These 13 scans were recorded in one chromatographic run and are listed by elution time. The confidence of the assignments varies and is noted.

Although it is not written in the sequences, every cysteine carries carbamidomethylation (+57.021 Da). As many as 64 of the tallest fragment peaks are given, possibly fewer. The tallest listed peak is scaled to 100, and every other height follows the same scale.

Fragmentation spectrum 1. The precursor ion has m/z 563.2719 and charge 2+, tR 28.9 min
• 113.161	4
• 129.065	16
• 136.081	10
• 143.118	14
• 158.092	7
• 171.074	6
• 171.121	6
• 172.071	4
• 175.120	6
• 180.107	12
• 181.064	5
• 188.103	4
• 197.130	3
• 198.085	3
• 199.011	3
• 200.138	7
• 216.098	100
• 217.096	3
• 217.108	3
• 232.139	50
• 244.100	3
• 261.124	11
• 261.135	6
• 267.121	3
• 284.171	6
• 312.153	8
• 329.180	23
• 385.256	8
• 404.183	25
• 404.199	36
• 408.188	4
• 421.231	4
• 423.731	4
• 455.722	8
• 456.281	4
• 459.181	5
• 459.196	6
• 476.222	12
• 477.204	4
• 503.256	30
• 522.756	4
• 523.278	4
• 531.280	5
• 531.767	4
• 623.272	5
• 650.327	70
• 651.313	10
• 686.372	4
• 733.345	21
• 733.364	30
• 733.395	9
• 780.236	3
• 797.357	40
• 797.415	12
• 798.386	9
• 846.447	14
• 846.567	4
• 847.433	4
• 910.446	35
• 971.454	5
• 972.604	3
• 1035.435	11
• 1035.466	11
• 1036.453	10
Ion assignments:
* 216.098 = b2
* 650.327 = y6
* 232.139 = y2
* 797.357 = y7
* 910.446 = y8
* 733.364 = y7-CH4SO
* 503.256 = y5
* 404.183 = y4
* 329.180 = b3
* 846.447 = y8-CH4SO
* 476.222 = b4
* 261.124 = int IM(ox)
* 312.153 = b3-NH3
* 455.722 = y8++
* 158.092 = y1-NH3
* 459.196 = b4-NH3
* 175.120 = y1
* 623.272 = b5
* 188.103 = a2
* 408.188 = int IM(ox)F
* 423.731 = y8-CH4SO++
* 198.085 = b2-H2O
Proposed peptide: TNIM(ox)FVGDGR, almost certain
Elemental formula: C47H76N14O16S | Calculated mass: 1124.5284 Da | Precursor error: +0.7 ppm

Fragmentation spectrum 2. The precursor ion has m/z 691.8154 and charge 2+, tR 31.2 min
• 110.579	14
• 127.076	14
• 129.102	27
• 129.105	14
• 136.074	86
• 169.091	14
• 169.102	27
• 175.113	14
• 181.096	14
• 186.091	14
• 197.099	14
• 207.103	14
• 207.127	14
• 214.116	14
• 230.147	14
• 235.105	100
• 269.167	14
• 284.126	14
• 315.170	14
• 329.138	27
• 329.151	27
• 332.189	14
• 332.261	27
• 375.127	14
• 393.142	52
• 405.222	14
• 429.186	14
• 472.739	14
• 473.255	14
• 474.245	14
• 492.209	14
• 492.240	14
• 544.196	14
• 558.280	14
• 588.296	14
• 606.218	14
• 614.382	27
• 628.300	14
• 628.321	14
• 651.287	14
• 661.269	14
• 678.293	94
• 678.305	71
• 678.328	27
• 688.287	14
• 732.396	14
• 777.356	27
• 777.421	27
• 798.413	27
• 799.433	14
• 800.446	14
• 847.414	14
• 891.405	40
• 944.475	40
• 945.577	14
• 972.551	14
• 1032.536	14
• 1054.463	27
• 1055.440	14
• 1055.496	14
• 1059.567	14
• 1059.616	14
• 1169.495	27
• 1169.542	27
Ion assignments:
* 136.074 = Imm-Y
* 678.305 = y5
* 393.142 = int NDY
* 891.405 = b7
* 129.102 = y1-H2O
* 329.151 = b3
* 777.356 = y6
* 1054.463 = y8
* 1169.495 = y9
* 197.099 = b2-NH3
* 214.116 = b2
* 315.170 = y3-NH3
* 332.189 = y3
* 492.209 = b4
* 661.269 = y5-NH3
* 688.287 = b6-NH3
Proposed peptide: VNDYNVWCGQK, almost certain
Elemental formula: C60H87N17O19S | Calculated mass: 1381.6085 Da | Precursor error: +5.6 ppm

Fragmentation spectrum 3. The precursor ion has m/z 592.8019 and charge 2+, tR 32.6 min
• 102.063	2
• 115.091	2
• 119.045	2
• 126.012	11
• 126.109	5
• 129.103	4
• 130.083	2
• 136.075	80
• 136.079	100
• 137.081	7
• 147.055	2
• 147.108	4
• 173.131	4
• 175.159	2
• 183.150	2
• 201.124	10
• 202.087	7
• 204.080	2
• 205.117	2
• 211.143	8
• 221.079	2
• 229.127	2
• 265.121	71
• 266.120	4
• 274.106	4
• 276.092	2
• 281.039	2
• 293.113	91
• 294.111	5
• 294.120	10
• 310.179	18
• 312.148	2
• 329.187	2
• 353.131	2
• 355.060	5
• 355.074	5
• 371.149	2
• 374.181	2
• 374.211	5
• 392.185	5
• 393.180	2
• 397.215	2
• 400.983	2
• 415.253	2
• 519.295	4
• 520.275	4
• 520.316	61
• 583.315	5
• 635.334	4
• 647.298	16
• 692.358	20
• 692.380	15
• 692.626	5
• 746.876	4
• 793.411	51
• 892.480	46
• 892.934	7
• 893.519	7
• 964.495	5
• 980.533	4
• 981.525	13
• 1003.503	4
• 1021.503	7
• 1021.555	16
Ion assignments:
* 293.113 = b2
* 136.075 = Imm-Y
* 265.121 = a2
* 520.316 = y4
* 793.411 = y7
* 892.480 = y8
* 692.358 = y6
* 310.179 = y2
* 294.120 = b2 isotope
* 201.124 = int VT
* 211.143 = int PL
* 137.081 = Imm-Y isotope
* 1021.503 = y9
* 294.111 = b2 isotope
* 374.211 = int PLY
* 392.185 = b3
* 129.103 = y1-H2O
* 147.108 = y1
* 173.131 = int VT-CO
* 266.120 = a2 isotope
* 274.106 = int TGD
* 635.334 = y5
* 1003.503 = y9-H2O
* 130.083 = y1-NH3
* 183.150 = int PL-CO
* 374.181 = b3-H2O
* 397.215 = y7++
Proposed peptide: YEVTGDPLYK, highly likely
Elemental formula: C55H81N11O18 | Calculated mass: 1183.5761 Da | Precursor error: +11.1 ppm

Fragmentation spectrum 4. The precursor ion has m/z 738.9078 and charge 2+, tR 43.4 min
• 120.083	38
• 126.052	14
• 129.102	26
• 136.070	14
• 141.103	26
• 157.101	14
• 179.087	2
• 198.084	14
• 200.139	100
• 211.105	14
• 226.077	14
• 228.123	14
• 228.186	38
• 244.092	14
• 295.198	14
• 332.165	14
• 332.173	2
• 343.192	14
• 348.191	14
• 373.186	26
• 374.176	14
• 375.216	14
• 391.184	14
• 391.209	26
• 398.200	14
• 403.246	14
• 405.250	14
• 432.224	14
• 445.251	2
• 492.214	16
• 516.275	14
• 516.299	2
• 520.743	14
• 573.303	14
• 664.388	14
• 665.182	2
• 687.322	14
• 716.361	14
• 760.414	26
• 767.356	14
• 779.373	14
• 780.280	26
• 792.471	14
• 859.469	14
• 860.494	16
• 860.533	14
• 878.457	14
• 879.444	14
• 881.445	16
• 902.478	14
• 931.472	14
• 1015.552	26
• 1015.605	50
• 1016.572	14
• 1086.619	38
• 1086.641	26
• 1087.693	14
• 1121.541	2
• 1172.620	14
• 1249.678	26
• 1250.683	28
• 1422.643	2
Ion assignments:
* 200.139 = a2
* 1086.619 = y11
* 1250.683 = y12 isotope
* 129.102 = y1-H2O
* 373.186 = b3-H2O
* 391.209 = b3
* 760.414 = y7
* 1015.552 = y10
* 1249.678 = y12
* 211.105 = b2-NH3
* 228.123 = b2
* 343.192 = int GVVS
* 348.191 = int LYA
* 374.176 = b3-NH3
* 375.216 = y3
* 859.469 = y8
* 1016.572 = y10 isotope
Proposed peptide: NLYAGVVSLQGVEK, highly likely
Elemental formula: C66H109N17O21 | Calculated mass: 1475.7984 Da | Precursor error: +1.8 ppm

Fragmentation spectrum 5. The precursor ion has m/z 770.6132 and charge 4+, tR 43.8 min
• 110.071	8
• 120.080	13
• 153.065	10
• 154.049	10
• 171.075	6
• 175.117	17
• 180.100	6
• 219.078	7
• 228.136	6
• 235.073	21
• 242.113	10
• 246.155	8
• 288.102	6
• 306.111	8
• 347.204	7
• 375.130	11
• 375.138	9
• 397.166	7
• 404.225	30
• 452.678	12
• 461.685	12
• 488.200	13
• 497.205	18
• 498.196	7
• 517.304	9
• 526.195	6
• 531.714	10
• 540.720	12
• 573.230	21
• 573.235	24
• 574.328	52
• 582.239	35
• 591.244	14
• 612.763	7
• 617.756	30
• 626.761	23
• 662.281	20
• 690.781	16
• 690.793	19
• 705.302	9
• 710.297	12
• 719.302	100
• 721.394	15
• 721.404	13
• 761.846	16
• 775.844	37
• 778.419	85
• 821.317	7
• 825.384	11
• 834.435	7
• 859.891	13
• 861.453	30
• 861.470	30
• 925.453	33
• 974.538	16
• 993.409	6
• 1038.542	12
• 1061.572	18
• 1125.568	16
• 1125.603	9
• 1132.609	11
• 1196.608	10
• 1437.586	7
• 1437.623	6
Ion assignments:
* 719.302 = b16++
* 778.419 = y8
* 574.328 = y6
* 775.844 = b17++
* 582.239 = b12-H2O++
* 925.453 = y9
* 861.453 = y9-CH4SO
* 617.756 = b13-H2O++
* 404.225 = y4
* 626.761 = b13++
* 235.073 = int SM(ox)
* 662.281 = b14++
* 690.793 = b15++
* 1061.572 = y11-CH4SO
* 497.205 = b10++
* 175.117 = y1
* 974.538 = y10-CH4SO
* 1125.568 = y11
* 591.244 = b12++
* 721.404 = y7
* 859.891 = b19-H2O++
* 120.080 = Imm-F
* 488.200 = b10-H2O++
* 452.678 = b9-H2O++
* 1038.542 = y10
* 710.297 = b16-H2O++
* 540.720 = b11++
* 461.685 = b9++
* 825.384 = b18++
* 1132.609 = y12-CH4SO
* 531.714 = b11-H2O++
* 1196.608 = y12
* 517.304 = y5
* 246.155 = y2
* 306.111 = int SM(ox)A
* 110.071 = Imm-H
* 1437.586 = b16
* 347.204 = y3
* 219.078 = int M(ox)A
* 821.317 = b8
* 498.196 = a5
* 288.102 = int SM(ox)A-H2O
* 526.195 = b5
* 993.409 = b10
* 228.136 = int GGL
Proposed peptide: DSEGHGTHTASTAAGGLVSM(ox)ASLM(ox)GFGLGTAR, almost certain
Elemental formula: C126H203N39O47S2 | Calculated mass: 3078.4135 Da | Precursor error: +3.3 ppm

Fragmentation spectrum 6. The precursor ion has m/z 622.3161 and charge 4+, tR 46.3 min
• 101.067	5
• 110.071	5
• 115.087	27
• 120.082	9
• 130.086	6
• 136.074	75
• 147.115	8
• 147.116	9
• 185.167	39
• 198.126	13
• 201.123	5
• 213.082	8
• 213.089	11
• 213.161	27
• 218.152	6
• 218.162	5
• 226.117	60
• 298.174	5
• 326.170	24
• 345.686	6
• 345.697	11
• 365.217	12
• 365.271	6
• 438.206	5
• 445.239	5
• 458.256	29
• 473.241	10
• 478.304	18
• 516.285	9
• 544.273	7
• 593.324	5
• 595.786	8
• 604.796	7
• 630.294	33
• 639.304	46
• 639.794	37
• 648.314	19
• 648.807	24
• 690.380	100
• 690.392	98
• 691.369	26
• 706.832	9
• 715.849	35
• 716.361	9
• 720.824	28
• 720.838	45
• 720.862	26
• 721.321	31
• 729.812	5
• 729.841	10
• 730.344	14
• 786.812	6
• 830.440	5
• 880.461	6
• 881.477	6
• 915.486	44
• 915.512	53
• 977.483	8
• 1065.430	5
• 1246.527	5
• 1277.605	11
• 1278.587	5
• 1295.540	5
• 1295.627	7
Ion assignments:
* 690.380 = y6
* 136.074 = Imm-Y
* 226.117 = int PQ
* 639.304 = b12-H2O++
* 915.486 = y8
* 185.167 = a2
* 721.321 = b13-H2O++ isotope
* 458.256 = y8++
* 720.824 = b13-H2O++
* 213.161 = b2
* 326.170 = int PDI
* 648.807 = b12++ isotope
* 648.314 = b12++
* 478.304 = y4
* 730.344 = b13++ isotope
* 198.126 = int PQ-CO
* 365.217 = y3
* 213.089 = int PD
* 345.697 = y6++
* 1277.605 = b12-H2O
* 473.241 = int PDIF
* 729.841 = b13++
* 120.082 = Imm-F
* 595.786 = b11-H2O++
* 147.115 = y1
* 977.483 = b8
* 544.273 = int PDIFA
* 604.796 = b11++
* 1295.627 = b12
* 218.152 = y2
* 130.086 = y1-NH3
* 830.440 = b7
* 593.324 = y5
* 1278.587 = b12-H2O isotope
* 101.067 = y2-NH3++
* 110.071 = Imm-H
* 201.123 = y2-NH3
* 438.206 = int PQPD
Proposed peptide: VLVDEHHFSGSSYLPQPDIFAK, almost certain
Elemental formula: C115H168N28O34 | Calculated mass: 2485.2278 Da | Precursor error: +3.0 ppm

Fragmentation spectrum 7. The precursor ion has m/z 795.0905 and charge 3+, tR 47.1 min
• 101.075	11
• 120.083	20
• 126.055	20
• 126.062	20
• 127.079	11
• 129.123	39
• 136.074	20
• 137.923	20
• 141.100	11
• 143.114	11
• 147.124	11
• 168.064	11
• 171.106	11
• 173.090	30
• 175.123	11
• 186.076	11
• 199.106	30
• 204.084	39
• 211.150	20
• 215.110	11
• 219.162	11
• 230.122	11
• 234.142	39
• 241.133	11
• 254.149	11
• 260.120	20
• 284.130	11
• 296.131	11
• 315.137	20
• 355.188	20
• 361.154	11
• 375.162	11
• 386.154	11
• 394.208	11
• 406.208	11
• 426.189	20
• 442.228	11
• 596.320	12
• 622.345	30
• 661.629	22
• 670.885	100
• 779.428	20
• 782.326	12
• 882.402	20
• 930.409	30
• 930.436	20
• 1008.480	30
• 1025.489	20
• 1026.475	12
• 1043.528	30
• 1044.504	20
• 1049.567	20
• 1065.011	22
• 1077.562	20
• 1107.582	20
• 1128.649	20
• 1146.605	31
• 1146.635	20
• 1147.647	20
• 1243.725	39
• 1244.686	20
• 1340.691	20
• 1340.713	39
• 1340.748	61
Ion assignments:
* 670.885 = y13++
* 1340.748 = y13
* 234.142 = y2
* 1243.725 = y12
* 173.090 = b2
* 622.345 = y12++
* 1043.528 = b11
* 260.120 = b3
* 355.188 = b4-H2O
* 930.436 = b10
* 1025.489 = b11-H2O
* 1049.567 = y10
* 1128.649 = y11-H2O
* 1146.635 = y11
* 1147.647 = y11 isotope
* 1026.475 = b11-NH3
* 442.228 = b5-H2O
Proposed peptide: TASLSGANNNIPPPTSSLSNLISK, highly likely
Elemental formula: C101H171N29O37 | Calculated mass: 2382.2391 Da | Precursor error: +4.4 ppm | Organism: Vitis vinifera

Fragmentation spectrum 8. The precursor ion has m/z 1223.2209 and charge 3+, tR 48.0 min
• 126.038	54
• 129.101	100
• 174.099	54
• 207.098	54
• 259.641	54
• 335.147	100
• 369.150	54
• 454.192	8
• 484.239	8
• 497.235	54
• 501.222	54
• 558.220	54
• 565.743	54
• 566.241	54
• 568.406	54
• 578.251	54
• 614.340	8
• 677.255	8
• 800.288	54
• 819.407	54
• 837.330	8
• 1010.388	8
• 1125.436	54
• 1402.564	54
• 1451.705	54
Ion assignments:
* 335.147 = y2
* 578.251 = y5
* 1125.436 = y10
* 1402.564 = y12
* 1451.705 = y25++
* 837.330 = y7
* 1010.388 = y17++
Proposed peptide: GSGSFTGTAAVNLWVAEKPNYDYNSNSCVGGECR, about even

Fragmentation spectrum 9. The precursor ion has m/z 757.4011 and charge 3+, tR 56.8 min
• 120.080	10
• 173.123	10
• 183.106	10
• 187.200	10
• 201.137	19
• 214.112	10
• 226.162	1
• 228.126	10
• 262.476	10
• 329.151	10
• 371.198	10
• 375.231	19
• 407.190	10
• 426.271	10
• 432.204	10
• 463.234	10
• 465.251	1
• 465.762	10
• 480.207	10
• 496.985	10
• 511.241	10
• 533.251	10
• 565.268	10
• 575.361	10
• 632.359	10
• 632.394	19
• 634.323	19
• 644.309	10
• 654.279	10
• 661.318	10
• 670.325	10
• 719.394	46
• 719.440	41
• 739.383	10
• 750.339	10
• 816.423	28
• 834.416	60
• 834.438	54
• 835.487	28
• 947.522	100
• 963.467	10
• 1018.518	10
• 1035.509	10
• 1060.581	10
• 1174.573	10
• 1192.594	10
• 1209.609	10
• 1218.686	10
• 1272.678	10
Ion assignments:
* 947.522 = y9
* 834.438 = y8
* 719.394 = y7
* 816.423 = y8-H2O
* 375.231 = y3
* 120.080 = Imm-F
* 173.123 = a2
* 183.106 = b2-H2O
* 371.198 = b4-H2O
* 407.190 = int FSTA
* 465.762 = y9-NH3++
* 575.361 = y5
* 632.359 = y6
* 739.383 = y15++
* 963.467 = b10-H2O
* 1035.509 = y21++
* 1060.581 = y10
* 1192.594 = b13-H2O
* 1218.686 = y12
* 1272.678 = y13-NH3
* 465.251 = y9-H2O++
Proposed peptide: LSTSASVFSTAGTIIDSGTVISR, highly likely
Elemental formula: C97H164N26O36 | Calculated mass: 2269.1802 Da | Precursor error: +0.6 ppm

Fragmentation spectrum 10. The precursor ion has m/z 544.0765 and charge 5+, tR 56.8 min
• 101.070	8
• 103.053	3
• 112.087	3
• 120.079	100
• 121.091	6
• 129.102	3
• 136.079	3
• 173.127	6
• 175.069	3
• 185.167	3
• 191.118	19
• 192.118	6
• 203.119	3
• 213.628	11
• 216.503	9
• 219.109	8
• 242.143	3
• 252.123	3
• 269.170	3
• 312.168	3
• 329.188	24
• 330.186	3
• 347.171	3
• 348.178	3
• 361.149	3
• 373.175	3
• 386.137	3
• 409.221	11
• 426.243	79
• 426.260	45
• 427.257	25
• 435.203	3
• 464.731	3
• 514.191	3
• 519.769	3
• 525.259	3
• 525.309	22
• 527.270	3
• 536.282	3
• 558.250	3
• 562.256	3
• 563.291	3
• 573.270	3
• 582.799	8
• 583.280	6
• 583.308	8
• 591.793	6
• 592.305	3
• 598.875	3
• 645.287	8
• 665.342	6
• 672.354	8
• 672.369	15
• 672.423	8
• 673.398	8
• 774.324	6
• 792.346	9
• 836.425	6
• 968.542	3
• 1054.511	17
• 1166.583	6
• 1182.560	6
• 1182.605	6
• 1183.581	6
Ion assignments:
* 120.079 = Imm-F
* 426.243 = y4
* 329.188 = y3
* 525.309 = y5
* 191.118 = a2
* 1054.511 = b10
* 672.369 = y6
* 213.628 = y4++
* 409.221 = y4-NH3
* 101.070 = Imm-Q
* 219.109 = b2
* 582.799 = b11-H2O++
* 583.308 = b11-H2O++ isotope
* 192.118 = a2 isotope
* 583.280 = b11-NH3++
* 591.793 = b11++
* 665.342 = b12++
* 836.425 = b8-H2O
* 1182.605 = b11
* 112.087 = Imm-R-NH3
* 242.143 = int QL
* 312.168 = y3-NH3
* 330.186 = y3 isotope
* 347.171 = b3
* 592.305 = b11++ isotope
Proposed peptide: AFQAAIDHLSQFASDGGSQLFVPPGR, highly likely
Elemental formula: C122H182N34O37 | Calculated mass: 2715.3405 Da | Precursor error: +2.1 ppm | Organism: Vitis vinifera

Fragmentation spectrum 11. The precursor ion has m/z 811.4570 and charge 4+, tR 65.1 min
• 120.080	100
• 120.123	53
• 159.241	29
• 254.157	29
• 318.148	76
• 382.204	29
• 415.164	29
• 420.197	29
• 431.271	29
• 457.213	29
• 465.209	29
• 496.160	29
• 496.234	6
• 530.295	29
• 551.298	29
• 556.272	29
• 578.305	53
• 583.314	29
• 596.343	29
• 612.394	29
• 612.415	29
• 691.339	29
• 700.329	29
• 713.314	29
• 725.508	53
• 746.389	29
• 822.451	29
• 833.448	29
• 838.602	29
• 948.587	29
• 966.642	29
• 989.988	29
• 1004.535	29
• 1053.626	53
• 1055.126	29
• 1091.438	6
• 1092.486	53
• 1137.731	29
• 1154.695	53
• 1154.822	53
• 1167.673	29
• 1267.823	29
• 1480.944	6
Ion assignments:
* 120.080 = Imm-F
* 318.148 = int M(ox)GL
* 578.305 = b5
* 725.508 = y6
* 1154.695 = y10
* 465.209 = b4
* 596.343 = int PANVLT
* 612.415 = y5
* 746.389 = b7
* 833.448 = b8
* 838.602 = y7
* 966.642 = y8
* 1137.731 = y10-NH3
* 1267.823 = y11
* 1480.944 = y13
Proposed peptide: IFM(ox)GLPASSAAAGSGFIPANVLTSQILPVIKR, highly likely
Elemental formula: C148H244N38O41S | Calculated mass: 3241.7897 Da | Precursor error: +2.8 ppm

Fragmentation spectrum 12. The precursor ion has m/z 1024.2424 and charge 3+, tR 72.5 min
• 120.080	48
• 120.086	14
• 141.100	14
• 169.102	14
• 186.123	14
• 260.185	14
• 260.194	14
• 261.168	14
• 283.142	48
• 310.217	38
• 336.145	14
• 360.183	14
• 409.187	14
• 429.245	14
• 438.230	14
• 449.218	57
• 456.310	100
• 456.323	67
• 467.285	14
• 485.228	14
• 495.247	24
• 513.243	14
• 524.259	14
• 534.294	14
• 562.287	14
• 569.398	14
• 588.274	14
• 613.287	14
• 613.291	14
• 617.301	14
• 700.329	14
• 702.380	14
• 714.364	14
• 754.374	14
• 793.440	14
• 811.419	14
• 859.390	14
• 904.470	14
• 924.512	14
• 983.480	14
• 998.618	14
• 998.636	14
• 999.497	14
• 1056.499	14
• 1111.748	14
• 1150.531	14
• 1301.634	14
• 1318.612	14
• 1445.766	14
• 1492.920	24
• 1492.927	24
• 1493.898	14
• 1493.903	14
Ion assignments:
* 456.323 = y4
* 449.218 = b4
* 120.080 = Imm-F
* 283.142 = int PAN
* 1492.920 = y14
* 260.194 = y2
* 261.168 = b2
* 429.245 = int FIPA
* 485.228 = int PASSAA
* 562.287 = b5
* 569.398 = y5
* 904.470 = b9
* 998.618 = y9
* 1111.748 = y10
* 1318.612 = b15
* 1493.903 = y14 isotope
Proposed peptide: IFMGLPASSAAAGSGFIPANVLTSQILPVIK, highly likely
Elemental formula: C142H232N34O39S | Calculated mass: 3069.6937 Da | Precursor error: +3.8 ppm

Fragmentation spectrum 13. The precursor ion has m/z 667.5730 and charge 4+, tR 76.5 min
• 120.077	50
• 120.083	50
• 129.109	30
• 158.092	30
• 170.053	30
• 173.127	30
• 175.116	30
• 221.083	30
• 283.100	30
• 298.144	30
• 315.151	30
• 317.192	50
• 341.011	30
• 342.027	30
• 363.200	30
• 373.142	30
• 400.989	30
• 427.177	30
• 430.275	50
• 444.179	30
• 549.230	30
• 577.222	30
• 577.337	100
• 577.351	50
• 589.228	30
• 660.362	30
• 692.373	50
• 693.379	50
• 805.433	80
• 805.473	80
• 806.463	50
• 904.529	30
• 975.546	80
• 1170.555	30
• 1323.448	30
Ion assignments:
* 805.473 = y7
* 975.546 = y9
* 120.083 = Imm-F
* 317.192 = y3
* 430.275 = y4
* 577.351 = y5
* 692.373 = y6
* 806.463 = y7 isotope
* 158.092 = y1-NH3
* 175.116 = y1
* 444.179 = int QEW
* 549.230 = a5
* 577.222 = b5
* 904.529 = y8
Proposed peptide: DGFQEWGDSNIQDTVAVIDFLAAR, highly likely
Elemental formula: C118H175N31O40 | Calculated mass: 2666.2613 Da | Precursor error: +0.6 ppm

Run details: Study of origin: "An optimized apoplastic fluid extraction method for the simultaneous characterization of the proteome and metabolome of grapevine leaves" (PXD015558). Species: Vitis vinifera. The study optimises a vacuum-infiltration-centrifugation method to extract apoplastic fluid from grapevine leaves for simultaneous proteome and metabolome profiling. Two cultivars, Trincadeira and Regent, were sampled from clonal plants. Proteins were fractionated by 1D gel and digested in-gel. Sample conditions: material: leaf apoplastic fluid; extract: apoplastic proteins, methanol/ammonium acetate precipitated, in-gel trypsin digest. Proteolytic enzyme: trypsin. Tandem mass spectra were obtained on TripleTOF 6600.